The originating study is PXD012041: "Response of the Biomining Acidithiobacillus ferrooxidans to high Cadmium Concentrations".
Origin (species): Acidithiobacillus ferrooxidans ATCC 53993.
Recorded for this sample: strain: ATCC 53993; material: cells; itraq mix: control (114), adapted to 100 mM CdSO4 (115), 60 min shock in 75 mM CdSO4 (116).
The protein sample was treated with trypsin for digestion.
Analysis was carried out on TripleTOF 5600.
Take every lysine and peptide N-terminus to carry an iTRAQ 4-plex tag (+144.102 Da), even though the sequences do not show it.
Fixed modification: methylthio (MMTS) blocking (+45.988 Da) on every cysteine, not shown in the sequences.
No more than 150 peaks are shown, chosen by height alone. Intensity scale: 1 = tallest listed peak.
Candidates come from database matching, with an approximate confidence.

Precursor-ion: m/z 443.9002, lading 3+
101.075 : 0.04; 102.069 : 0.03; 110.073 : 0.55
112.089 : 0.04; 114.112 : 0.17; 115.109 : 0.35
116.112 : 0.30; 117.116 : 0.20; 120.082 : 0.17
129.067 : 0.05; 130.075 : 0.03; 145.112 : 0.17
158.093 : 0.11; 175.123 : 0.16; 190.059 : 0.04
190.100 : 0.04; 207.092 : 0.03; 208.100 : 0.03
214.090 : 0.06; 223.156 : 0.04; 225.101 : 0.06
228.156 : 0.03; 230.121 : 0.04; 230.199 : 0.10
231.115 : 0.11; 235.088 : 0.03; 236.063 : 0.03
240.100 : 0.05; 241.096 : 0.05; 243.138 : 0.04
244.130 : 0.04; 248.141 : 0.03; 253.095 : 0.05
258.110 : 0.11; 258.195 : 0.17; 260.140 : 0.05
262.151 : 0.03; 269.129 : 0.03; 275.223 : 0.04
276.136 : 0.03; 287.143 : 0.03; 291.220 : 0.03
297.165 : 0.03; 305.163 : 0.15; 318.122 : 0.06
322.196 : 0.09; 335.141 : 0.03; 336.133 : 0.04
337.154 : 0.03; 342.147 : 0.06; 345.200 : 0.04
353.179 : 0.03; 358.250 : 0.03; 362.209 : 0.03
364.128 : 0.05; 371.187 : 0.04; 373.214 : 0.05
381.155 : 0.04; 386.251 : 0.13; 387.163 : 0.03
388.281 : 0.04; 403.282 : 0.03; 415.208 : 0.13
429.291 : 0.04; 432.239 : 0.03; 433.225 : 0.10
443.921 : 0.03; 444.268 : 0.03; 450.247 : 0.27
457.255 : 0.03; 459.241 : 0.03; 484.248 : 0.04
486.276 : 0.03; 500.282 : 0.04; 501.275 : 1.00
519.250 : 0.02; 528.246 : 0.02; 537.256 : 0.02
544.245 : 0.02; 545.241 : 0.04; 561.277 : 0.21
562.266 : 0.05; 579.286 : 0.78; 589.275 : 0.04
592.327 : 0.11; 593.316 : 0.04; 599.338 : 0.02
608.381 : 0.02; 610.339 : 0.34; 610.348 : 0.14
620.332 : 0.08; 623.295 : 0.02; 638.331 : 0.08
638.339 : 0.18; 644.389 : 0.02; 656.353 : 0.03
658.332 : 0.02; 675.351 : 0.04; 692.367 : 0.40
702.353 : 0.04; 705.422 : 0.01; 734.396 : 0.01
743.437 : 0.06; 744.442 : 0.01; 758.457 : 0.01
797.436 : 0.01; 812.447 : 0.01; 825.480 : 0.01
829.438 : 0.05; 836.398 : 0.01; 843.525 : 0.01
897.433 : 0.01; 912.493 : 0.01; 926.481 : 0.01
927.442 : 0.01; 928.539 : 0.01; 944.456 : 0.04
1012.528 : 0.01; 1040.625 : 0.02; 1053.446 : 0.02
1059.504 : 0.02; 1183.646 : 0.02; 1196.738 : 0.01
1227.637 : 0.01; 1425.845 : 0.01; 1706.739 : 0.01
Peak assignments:
ion	m/z
immonium H	110.07
reporter	114.11
reporter	115.11
reporter	116.11
reporter	117.12
immonium F	120.08
y(1)-NH3	158.09
a(1)	230.20
internal QF-CO	248.14
internal DH	253.10
internal EQ	258.11
b(1)	258.20
internal QF	276.14
y(2)-NH3	305.16
a(2)	358.25
b(2)	386.25
y(3)-NH3	433.23
y(3)	450.25
b(3)-NH3	484.25
b(3)	501.28
y(8)-NH3^2+	528.25
y(4)-H2O	561.28
y(4)-NH3	562.27
y(4)	579.29
a(4)	610.34
b(4)-H2O	620.33
b(4)	638.34
y(5)-NH3	675.35
y(5)	692.37
b(5)-NH3	734.40
y(6)	829.44
y(7)-NH3	927.44
y(7)	944.46
Proposed peptide: LQDHIEQFR
Confidence in the match: 0.99
Modifications: only the fixed ones
Precursor error: -12.9 ppm
Share of listed intensity explained: 64%
Protein match: PspA/IM30 family protein (DN052_15695, A0A2W1KBP1)
Species: Acidithiobacillus ferrooxidans
Precursor neutral mass: 1328.679 Da